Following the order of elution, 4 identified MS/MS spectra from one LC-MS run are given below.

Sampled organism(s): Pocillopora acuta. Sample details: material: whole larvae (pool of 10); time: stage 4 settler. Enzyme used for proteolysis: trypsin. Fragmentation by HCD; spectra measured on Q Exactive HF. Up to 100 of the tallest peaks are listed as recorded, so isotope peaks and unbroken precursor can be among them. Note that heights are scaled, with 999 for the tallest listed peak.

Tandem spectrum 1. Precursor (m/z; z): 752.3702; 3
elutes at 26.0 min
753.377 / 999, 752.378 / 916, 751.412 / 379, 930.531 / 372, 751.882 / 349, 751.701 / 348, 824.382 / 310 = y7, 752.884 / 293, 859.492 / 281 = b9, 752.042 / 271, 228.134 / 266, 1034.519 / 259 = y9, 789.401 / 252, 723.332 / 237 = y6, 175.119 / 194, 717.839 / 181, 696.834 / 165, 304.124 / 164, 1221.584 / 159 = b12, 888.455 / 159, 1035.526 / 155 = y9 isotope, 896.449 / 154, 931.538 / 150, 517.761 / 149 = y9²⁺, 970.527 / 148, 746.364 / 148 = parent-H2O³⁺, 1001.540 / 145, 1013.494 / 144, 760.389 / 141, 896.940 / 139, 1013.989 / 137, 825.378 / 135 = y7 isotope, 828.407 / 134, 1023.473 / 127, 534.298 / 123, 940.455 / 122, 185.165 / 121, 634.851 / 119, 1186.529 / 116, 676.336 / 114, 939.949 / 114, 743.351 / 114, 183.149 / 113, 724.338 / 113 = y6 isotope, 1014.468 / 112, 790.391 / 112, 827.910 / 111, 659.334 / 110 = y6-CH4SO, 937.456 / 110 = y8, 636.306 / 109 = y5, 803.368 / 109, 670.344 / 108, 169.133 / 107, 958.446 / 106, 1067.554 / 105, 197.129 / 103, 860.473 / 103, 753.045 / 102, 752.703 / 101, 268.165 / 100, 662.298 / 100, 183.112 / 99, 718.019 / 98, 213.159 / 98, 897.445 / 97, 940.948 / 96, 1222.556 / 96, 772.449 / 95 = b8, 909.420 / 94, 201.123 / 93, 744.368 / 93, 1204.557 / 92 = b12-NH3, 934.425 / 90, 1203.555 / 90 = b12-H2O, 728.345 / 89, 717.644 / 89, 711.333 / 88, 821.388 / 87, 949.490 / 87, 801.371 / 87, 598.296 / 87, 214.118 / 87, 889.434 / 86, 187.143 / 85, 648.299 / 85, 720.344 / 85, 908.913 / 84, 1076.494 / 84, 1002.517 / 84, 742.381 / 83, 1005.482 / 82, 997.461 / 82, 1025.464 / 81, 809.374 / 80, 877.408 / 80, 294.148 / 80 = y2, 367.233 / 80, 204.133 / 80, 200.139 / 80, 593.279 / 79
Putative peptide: KLTLSASASC[Carbamidomethyl]DSPLTSQDVM[Oxidation]K, probability 99%
Molecular formula: C92H159N25O36S2
Precursor mass error: +3.0 ppm
Observed mass: 2254.089 Da

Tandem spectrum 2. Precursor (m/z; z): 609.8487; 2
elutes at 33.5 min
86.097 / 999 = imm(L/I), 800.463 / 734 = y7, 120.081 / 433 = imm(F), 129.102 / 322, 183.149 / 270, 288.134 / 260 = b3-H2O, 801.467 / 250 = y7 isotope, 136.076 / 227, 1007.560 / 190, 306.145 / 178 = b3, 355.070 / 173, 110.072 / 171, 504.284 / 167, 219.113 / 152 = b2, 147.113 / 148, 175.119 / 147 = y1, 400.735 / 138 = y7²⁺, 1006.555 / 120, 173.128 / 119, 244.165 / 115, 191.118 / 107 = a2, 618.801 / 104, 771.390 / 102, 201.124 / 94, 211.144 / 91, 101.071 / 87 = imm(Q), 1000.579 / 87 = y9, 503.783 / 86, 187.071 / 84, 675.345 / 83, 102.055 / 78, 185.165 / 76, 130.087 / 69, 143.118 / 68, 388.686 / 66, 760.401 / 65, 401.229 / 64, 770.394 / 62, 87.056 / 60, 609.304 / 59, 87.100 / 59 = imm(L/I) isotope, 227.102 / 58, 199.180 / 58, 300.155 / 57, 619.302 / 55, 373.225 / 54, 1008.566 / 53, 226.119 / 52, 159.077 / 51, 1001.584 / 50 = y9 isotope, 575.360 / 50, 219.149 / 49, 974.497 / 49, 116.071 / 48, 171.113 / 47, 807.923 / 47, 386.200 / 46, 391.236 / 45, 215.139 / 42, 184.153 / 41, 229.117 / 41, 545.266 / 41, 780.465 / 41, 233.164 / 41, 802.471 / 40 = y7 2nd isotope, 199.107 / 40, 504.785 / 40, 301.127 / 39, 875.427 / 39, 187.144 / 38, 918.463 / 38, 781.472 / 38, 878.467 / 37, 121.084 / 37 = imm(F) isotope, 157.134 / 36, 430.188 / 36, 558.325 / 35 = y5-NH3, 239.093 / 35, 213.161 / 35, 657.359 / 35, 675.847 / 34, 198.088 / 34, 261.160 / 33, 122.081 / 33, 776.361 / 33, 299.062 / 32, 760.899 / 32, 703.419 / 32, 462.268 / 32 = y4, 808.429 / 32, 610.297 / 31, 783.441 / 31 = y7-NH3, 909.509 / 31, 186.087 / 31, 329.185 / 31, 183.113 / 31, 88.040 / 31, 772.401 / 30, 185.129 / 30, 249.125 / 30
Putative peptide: FASIPQLTVSR, probability 99%
Molecular formula: C55H91N15O16
Precursor mass error: +4.9 ppm
Observed mass: 1217.683 Da

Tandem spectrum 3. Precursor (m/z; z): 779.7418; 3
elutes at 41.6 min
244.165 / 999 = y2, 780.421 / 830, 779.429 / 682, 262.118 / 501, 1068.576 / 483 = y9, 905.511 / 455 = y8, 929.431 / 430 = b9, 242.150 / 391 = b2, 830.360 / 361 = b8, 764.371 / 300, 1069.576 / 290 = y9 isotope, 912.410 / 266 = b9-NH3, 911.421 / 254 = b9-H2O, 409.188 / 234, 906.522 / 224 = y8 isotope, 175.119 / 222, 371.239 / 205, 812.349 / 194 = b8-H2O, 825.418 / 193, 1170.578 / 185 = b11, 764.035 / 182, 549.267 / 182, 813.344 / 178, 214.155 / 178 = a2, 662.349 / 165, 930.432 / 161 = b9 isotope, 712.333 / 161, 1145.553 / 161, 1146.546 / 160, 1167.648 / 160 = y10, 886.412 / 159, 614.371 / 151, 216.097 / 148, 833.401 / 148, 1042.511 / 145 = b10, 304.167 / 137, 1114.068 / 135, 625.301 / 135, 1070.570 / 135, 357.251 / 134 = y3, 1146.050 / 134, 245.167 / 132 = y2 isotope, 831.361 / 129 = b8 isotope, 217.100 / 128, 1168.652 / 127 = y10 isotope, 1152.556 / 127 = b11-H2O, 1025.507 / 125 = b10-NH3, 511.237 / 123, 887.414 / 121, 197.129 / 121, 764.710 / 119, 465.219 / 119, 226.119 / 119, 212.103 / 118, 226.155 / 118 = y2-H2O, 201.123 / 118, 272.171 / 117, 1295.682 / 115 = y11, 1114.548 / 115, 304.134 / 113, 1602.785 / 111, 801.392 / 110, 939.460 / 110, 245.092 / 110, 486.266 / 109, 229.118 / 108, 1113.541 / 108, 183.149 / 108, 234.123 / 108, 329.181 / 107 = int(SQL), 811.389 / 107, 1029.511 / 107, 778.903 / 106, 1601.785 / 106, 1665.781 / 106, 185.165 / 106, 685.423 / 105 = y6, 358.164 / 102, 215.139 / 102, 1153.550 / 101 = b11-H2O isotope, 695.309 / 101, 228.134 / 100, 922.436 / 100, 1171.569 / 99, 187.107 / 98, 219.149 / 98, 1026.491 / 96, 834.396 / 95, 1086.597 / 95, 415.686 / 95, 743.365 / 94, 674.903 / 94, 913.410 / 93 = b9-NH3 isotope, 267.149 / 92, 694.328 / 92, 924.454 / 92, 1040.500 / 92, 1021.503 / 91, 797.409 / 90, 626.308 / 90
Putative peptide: QIASSNNDVLQVYGYSQLIPK, probability 99%
Molecular formula: C104H165N27O34
Precursor mass error: +1.0 ppm
Observed mass: 2336.204 Da

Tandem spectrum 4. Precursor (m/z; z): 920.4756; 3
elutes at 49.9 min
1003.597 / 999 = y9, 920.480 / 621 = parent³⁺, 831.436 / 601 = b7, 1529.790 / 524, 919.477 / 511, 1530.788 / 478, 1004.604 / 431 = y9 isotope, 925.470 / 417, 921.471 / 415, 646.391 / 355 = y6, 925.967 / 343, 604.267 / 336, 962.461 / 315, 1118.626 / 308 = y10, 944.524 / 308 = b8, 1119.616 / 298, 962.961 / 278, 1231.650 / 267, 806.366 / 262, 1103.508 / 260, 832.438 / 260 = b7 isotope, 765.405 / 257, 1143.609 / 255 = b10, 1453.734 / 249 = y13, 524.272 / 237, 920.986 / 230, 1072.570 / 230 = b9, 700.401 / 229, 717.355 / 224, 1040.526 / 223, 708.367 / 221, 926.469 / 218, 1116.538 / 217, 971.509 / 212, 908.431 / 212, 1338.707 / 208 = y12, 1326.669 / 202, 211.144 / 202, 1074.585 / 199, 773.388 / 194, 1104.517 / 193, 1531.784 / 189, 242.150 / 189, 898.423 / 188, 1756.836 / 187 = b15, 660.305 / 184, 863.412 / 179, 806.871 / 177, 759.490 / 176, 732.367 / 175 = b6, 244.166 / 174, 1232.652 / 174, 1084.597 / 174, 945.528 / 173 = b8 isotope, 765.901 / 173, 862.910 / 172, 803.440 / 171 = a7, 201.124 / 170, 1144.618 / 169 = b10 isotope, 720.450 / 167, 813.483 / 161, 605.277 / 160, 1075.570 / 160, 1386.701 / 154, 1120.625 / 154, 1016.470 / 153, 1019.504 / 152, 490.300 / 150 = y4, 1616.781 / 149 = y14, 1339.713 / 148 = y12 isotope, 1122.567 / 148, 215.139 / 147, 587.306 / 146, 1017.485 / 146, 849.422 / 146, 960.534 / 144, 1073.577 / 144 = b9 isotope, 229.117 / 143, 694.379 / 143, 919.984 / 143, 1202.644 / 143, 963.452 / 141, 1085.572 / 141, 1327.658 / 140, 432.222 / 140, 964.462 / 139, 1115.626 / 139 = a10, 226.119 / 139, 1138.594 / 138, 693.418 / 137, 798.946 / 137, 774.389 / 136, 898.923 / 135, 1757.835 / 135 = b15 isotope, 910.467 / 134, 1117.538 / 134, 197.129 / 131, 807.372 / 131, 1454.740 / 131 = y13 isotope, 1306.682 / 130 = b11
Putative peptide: REFELGVLQAYDGYDPFLGVTTLR, probability 99%
Molecular formula: C127H191N31O38
Precursor mass error: +3.0 ppm
Observed mass: 2758.405 Da